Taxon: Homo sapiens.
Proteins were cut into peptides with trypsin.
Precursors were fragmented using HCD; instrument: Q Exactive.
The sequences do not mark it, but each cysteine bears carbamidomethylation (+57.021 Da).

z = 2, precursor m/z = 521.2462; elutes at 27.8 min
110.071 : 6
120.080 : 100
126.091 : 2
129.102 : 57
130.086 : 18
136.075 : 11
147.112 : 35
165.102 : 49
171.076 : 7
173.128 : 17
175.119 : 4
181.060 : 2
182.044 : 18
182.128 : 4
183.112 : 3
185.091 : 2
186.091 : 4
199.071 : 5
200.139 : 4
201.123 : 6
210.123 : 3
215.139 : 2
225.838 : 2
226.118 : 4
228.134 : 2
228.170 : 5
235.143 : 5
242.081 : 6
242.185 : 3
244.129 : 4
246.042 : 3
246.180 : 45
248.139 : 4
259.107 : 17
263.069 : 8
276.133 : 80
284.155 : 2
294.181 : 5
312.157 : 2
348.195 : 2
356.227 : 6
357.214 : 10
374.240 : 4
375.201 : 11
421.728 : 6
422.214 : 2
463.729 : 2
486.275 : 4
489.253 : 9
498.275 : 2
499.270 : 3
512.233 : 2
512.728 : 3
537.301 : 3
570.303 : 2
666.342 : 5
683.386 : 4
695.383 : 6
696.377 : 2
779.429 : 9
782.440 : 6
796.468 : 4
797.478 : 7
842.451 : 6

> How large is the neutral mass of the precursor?
A neutral mass of 1040.478 Da follows from (m/z − 1.00728) × 2.

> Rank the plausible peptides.
- DM(ox)LEDKFK: near certain

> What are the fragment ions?
147.112 [y1 +K], 294.181 [y2 +F], 537.301 [y4 +DK], 666.342 [y5 +E], 779.429 [y6 +L], 263.069 [b2 +DM(ox)], 129.102 [y1-H2O], 130.086 [y1-NH3], 199.071 [b2-CH4SO], 120.080 [imm(F)]

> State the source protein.
Bromodomain-containing protein 7 (BRD7, Q9NPI1), residues 300 to 307.